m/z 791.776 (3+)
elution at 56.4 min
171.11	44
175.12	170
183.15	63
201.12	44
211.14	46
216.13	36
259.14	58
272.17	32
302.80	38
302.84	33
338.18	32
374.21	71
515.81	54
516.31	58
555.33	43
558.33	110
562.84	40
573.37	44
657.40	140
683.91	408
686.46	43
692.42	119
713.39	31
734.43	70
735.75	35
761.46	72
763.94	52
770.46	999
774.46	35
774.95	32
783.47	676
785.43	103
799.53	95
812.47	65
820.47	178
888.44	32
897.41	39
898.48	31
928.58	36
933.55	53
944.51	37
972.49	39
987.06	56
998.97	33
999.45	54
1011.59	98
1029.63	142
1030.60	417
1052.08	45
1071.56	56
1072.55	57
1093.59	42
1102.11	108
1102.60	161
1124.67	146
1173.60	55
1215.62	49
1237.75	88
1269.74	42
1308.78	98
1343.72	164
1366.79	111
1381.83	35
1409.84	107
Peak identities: y1 +R = 175.12, y3 +AQ = 374.21, y5 +AL = 558.33, y6 +V = 657.40, y7 +Y = 820.47, y8 +L = 933.55, y9 +P = 1030.60, y9^2 = 515.81, y18^2 = 987.06, y20^2 +TE = 1102.11, b2 +AV = 171.11, b3 +T = 272.17, b9 = 972.49, b10 +V = 1071.56, b12 +GS = 1215.62, b13 +K = 1343.72, y13-H2O^2 = 692.42, y20-NH3^2 = 1093.59, y9^2 M+1 = 516.31, y20^2 M+1 = 1102.60
Proposed sequence: AVTEMNGRIVGSKPLYVALAQR [secure, 99%]
Elemental formula: C104H177N31O30S | Calculated mass: 2372.2998 Da | Cleavages seen: 13 of 21 | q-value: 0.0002 | Source protein: Polyadenylate-binding protein (Pabpc4, Q6PHQ9) | Residues: 349-370 | Species: Mus musculus | Neutral mass: 2372.306 Da | Order taken from the database: A1-V2, M5-I9, G11-S12, A18-L19, A20-Q21
Likely interfering peptide: VTPTRTEIIILATR [z=2] - b2 = 201.12, y5 = 573.37, y6 = 686.46, y8 = 928.58, b9 = 1011.59, y9 = 1029.63, b10 = 1124.67, b11 = 1237.75, b13 = 1409.84

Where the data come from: The sample comes from Mus musculus. Experimental condition: strain: NRAS-mutated mouse melanoma cells; material: cultured melanoma cells; medium: HAM F-12 with 10% fetal bovine serum; extract: anti-ARAF immunoprecipitation, on-bead tryptic digest. Proteolytic enzyme: trypsin. Peptides were fragmented with HCD and the spectra were recorded on Q Exactive HF-X.